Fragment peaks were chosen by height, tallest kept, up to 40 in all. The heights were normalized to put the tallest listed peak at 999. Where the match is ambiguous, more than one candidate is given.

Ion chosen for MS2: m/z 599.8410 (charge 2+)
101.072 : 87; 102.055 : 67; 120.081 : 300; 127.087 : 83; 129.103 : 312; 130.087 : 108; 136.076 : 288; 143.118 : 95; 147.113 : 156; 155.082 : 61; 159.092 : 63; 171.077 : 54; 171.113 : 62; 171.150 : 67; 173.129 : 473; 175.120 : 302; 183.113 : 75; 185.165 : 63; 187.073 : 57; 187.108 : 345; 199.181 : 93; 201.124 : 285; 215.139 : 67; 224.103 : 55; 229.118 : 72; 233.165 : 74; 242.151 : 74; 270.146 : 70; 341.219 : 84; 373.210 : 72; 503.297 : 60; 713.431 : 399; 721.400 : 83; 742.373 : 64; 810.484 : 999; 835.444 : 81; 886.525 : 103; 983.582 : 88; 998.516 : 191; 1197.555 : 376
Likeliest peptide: LSSTPPLSALGR
Assignment confidence: fairly high, 90%
PTMs: none
Chemical formula: C52H91N15O17
Matched intensity: 44%
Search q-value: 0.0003
Protein match: Integrator complex subunit 1 (INTS1, Q8N201)
Observed mass: 1197.667 Da
Ions assigned: 175.120 is y1; 503.297 is y5; 713.431 is y7; 810.484 is y8; 201.124 is b2; 183.113 is b2-H2O; 270.146 is b3-H2O; 173.129 is a2; 143.118 is int. LG-CO; 171.113 is int. LG; 242.151 is int. ALG

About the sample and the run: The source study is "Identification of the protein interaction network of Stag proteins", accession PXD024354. Organism: Homo sapiens. Conditions of this sample: strain: HCT116 RAD21-mAID-mClover OsTIR1; material: chromatin-bound protein immunoprecipitate. Cleaved with trypsin. The instrument used was Q Exactive. Note that fragments of known charge are reported as if singly charged.